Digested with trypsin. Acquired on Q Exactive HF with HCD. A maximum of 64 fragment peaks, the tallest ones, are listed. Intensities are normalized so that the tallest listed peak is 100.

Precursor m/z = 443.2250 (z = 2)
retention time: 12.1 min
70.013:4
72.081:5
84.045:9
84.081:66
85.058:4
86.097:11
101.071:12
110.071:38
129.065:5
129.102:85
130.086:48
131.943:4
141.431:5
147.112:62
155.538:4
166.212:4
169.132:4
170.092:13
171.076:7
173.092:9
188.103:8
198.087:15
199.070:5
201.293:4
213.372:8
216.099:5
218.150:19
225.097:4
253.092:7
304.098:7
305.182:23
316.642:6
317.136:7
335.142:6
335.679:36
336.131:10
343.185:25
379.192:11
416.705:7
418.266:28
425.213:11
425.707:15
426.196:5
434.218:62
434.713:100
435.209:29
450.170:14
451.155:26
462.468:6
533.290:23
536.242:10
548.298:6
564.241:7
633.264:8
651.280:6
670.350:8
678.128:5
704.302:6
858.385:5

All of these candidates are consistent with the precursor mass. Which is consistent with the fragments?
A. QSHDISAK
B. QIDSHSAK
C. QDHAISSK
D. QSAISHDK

A (QSHDISAK).

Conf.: high, 99%
Fragment ions: 84.05 (imm. Q-17), 84.08 (imm. K-17), 86.10 (imm. L/I), 101.07 (a1), 110.07 (imm. H), 129.10 (y1-18), 130.09 (y1-17), 147.11 (y1), 188.10 (a2), 198.09 (b2-18), 199.07 (b2-17), 216.10 (b2), 218.15 (y2), 225.10 (internal SH), 253.09 (internal HD), 305.18 (y3), 335.14 (b3-18), 335.68 (y6^2+), 336.13 (b3-17), 379.19 (y7^2+), 418.27 (y4), 434.22 (precursor-18^2+), 434.71 (precursor-17^2+), 450.17 (b4-18), 451.16 (b4-17), 533.29 (y5), 564.24 (b5-17), 670.35 (y6)